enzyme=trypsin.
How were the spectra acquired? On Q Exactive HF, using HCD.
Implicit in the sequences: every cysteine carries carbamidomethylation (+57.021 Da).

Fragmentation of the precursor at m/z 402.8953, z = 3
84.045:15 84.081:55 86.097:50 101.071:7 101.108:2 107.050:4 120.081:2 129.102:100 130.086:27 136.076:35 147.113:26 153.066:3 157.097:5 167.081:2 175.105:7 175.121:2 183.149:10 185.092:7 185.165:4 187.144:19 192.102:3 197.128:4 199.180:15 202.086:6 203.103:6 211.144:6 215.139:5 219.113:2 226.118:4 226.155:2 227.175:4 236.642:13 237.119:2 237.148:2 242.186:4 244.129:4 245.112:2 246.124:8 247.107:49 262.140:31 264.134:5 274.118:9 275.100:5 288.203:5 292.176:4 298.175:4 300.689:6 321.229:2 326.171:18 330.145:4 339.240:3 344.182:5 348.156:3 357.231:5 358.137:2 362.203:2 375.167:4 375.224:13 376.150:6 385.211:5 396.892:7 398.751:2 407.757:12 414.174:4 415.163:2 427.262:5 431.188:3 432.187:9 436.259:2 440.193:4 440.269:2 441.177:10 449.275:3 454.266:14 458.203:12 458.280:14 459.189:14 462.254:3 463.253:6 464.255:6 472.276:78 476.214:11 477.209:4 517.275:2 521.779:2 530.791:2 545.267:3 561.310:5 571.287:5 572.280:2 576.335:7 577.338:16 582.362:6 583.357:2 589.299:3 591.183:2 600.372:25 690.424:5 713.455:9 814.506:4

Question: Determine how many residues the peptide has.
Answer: Number of residues: 10.

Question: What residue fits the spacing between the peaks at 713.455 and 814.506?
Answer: It works out to 101.051, which fits threonine (T) (residue mass 101.048).

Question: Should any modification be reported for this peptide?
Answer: No, none to report.

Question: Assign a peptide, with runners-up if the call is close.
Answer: QYTTIKPLDK
P(correct): 0.99
Alternative assignments: none found

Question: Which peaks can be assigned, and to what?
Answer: 84.045 -> imm(Q-NH3) | 84.081 -> imm(K-NH3) | 86.097 -> imm(L/I) | 101.071 -> a1 | 101.108 -> imm(K) | 129.102 -> y1-H2O | 130.086 -> y1-NH3 | 136.076 -> imm(Y) | 147.113 -> y1 | 183.149 -> PL-CO internal | 185.092 -> TT-H2O internal | 187.144 -> TI-CO internal | 197.128 -> TI-H2O internal | 203.103 -> TT internal | 211.144 -> PL internal | 215.139 -> TI internal | 226.155 -> KP internal | 236.642 -> y4^2+ | 242.186 -> IK internal | 244.129 -> y2-H2O | 245.112 -> y2-NH3 | 262.140 -> y2 | 264.134 -> a2 | 274.118 -> b2-H2O | 275.100 -> b2-NH3 | 292.176 -> y5-NH3^2+ | 300.689 -> y5^2+ | 326.171 -> PLD internal | 339.240 -> IKP internal | 357.231 -> y6^2+ | 375.167 -> b3-H2O | 375.224 -> y3 | 376.150 -> b3-NH3 | 396.892 -> precursor-H2O^3+ | 398.751 -> y7-H2O^2+ | 407.757 -> y7^2+ | 449.275 -> y8-H2O^2+ | 454.266 -> y4-H2O | 458.280 -> y8^2+ | 472.276 -> y4 | 476.214 -> b4-H2O | 521.779 -> b9-H2O^2+ | 530.791 -> b9^2+ | 582.362 -> y5-H2O | 589.299 -> b5-H2O | 600.372 -> y5 | 713.455 -> y6 | 814.506 -> y7

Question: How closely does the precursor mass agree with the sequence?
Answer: The calculated m/z equals 402.8958; accordingly, the error equals -1.3 ppm.

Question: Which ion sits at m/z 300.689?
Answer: m/z 300.689, ion y5^2+, the last 5 residues (KPLDK), charge 2+.

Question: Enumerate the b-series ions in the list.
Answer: b9.